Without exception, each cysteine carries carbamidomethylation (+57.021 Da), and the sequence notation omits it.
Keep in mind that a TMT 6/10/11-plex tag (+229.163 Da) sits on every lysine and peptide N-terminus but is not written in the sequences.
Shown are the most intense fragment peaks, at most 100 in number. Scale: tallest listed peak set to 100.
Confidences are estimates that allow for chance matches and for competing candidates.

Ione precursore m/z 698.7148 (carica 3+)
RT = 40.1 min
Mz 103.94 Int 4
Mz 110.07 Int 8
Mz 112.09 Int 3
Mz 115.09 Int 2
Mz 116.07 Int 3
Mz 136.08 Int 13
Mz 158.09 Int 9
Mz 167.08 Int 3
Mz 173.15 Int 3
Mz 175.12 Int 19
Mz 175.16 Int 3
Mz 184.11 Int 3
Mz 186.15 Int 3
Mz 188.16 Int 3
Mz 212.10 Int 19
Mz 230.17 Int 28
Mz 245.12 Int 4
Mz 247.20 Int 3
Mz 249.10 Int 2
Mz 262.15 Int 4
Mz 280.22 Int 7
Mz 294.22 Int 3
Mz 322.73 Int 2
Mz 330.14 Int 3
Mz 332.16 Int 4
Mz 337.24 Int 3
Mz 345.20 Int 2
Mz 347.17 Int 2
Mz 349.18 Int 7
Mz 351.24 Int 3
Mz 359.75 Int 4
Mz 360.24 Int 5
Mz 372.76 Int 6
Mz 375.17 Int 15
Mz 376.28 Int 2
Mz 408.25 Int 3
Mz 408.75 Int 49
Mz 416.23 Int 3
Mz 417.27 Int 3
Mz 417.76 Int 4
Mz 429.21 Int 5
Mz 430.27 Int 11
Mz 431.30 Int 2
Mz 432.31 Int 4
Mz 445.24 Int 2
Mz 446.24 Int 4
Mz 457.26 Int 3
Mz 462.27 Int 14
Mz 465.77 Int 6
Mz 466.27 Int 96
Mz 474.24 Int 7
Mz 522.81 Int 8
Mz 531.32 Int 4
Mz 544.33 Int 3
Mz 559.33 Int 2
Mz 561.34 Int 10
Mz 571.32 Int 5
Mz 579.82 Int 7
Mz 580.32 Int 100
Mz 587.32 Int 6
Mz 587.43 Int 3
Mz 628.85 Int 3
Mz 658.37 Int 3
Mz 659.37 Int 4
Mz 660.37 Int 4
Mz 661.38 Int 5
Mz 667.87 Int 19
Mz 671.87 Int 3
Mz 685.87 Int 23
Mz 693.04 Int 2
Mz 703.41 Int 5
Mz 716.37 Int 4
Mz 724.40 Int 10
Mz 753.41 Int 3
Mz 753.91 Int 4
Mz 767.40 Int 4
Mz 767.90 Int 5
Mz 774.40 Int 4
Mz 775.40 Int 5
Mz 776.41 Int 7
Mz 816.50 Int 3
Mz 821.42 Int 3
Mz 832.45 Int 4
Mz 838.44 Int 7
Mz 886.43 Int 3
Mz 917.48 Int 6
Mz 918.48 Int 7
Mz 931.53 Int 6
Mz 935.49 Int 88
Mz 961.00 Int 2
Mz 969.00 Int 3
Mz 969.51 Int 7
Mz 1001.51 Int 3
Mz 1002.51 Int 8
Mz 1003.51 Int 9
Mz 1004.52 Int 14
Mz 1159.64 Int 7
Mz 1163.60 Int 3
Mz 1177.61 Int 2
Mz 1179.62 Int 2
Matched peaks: 175.12 y1 +R | 262.15 y2 +S | 349.18 y3 +S | 462.27 y4 +L | 561.34 y5 +V | 724.40 y6 +Y | 838.44 y7 +N | 935.49 y8 +P | 1163.60 y10 +LD | 587.43 b1 +K | 294.22 b1 2+ | 322.73 b2 2+ +G | 351.24 b3 2+ +G | 816.50 b4 +D | 408.75 b4 2+ | 931.53 b5 +D | 466.27 b5 2+ | 522.81 b6 2+ +L | 1159.64 b7 +D | 580.32 b7 2+ | 628.85 b8 2+ +P | 685.87 b9 2+ +N | 767.40 b10 2+ +Y | 158.09 y1-NH3 | 245.12 y2-NH3 | 332.16 y3-NH3 | 445.24 y4-NH3 | 821.42 y7-NH3 | 917.48 y8-H2O | 457.26 b5-H2O 2+ | 571.32 b7-H2O 2+ | 693.04 precursor-NH3 3+ | 184.11 PN-CO internal | 212.10 PN internal | 375.17 PNY internal | 474.24 PNYV internal | 587.32 PNYVL internal | 112.09 imm. R-NH3 | 136.08 imm. Y | 230.17 tag ion | 767.90 b10 2+ 13C
Ranked matches: {"KGGDDLDPNYVLSSR": "99%"}
Modifications: only the fixed ones; Calculated mass: 2093.1159 Da; Share of listed intensity explained: 70%; Bonds covered: 14 of 14; Taxon: Mus musculus; Stretches of unproven order: none

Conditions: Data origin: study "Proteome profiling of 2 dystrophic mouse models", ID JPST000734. organism=Mus musculus. Recorded for this sample: strain: C57BL/6 background; material: tibialis anterior muscle; health: mixed: healthy and Duchenne muscular dystrophy models; multiplexed genotypes: wild type, mdx, mdx52 (3 mice each); fraction: IEF fraction 39. Enzyme used for proteolysis: trypsin. Spectra from Q Exactive, fragmentation method HCD.